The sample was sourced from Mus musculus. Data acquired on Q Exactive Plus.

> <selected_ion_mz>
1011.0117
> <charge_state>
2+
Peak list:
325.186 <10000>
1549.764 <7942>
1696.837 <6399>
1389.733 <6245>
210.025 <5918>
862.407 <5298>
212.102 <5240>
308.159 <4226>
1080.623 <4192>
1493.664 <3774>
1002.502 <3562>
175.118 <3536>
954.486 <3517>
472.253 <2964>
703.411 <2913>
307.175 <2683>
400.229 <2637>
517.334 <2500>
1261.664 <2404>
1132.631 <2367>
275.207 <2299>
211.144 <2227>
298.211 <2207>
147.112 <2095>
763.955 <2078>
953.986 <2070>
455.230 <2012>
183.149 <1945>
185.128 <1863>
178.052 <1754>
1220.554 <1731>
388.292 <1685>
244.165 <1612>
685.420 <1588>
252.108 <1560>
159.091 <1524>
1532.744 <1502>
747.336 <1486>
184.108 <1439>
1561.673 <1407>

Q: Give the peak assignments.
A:
* 147.112 = y1 +K
* 275.207 = y2 +K
* 388.292 = y3 +L
* 517.334 = y4 +E
* 703.411 = y5 +W
* 1132.631 = y9
* 1261.664 = y10 +E
* 1389.733 = y12 +GA
* 1549.764 = y13 +C[Carbamidomethyl]
* 1696.837 = y14 +F
* 953.986 = y16++ +PL
* 212.102 = b2 +NP
* 325.186 = b3 +L
* 472.253 = b4 +F
* 1532.744 = y13-NH3
* 307.175 = b3-H2O
* 308.159 = b3-NH3
* 455.230 = b4-NH3
* 184.108 = a2
* 1002.502 = precursor-NH3++
* 183.149 = PL-CO internal
* 211.144 = PL internal
* 159.091 = immonium W
* 954.486 = y16++ M+1

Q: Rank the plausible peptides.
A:
1) NPLFC[Carbamidomethyl]GAENTTLWELKK [99%]